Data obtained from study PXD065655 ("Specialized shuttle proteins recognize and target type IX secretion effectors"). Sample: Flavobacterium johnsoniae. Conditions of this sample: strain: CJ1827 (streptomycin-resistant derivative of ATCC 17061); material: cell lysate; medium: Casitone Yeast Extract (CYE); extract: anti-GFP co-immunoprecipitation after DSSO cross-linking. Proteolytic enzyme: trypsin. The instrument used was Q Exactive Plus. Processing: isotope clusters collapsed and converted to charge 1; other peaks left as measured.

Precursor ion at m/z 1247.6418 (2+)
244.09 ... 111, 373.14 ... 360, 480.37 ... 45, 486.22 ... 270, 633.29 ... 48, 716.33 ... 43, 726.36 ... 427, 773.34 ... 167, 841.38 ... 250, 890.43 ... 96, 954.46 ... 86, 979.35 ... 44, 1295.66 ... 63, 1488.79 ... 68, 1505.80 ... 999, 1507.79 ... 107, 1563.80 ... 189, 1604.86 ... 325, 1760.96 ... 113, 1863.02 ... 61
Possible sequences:
* [+57.0215]-GEELFTGVVPILVELDGDVNGHK - 55%
* GE[+57.0215]ELFTGVVPILVELDGDVNGHK - 15%
* something else - 30%
Same sequence; the site is what is uncertain.
Fragment matches under the best match:
- y14, 1505.80
- y7, 726.36
- b3, 373.14
- y15, 1604.86
- b4, 486.22
- y8, 841.38
- b7-H2O, 773.34
- y17, 1760.96
- b2, 244.09
- b8, 890.43
- y9, 954.46
- y14-NH3, 1488.79
- y12, 1295.66
- b5, 633.29
- b6-H2O, 716.33